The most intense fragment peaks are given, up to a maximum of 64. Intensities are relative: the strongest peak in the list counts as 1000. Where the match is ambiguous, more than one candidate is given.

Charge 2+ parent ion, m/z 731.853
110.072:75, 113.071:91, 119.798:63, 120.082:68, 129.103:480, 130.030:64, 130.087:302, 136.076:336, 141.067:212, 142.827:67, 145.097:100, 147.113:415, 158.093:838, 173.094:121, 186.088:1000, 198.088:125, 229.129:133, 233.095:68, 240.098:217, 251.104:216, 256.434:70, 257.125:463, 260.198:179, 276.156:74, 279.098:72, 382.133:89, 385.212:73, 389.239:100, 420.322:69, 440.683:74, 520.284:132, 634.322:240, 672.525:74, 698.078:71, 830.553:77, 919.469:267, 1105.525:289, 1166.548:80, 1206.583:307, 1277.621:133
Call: NAATGEWVNMIEK
How sure: high
Modified residues: none
Elemental formula: C63H99N17O21S
Monoisotopic mass: 1461.6922 Da
Share of listed intensity explained: 71%
Protein match: Chaperonin GroEL (groEL, P28598)
Precursor neutral mass: 1461.691 Da
Specificity: one end was not made by the enzyme
Identified fragments:
y1 147.113
y2 276.156
y3 389.239
y4 520.284
y5 634.322
y7 919.469
y9 1105.525
y10 1206.583
y11 1277.621
b2 186.088
b3 257.125
y1-H2O 129.103
y1-NH3 130.087
b3-NH3 240.098
a2 158.093
a3 229.129
AT-CO internal 145.097
AT internal 173.094

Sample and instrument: The analysed material came from Bacillus subtilis subsp. subtilis str. 168. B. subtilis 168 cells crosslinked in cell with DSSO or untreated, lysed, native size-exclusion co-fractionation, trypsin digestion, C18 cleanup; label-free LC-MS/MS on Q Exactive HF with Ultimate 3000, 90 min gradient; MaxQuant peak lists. Protease for the digest: trypsin.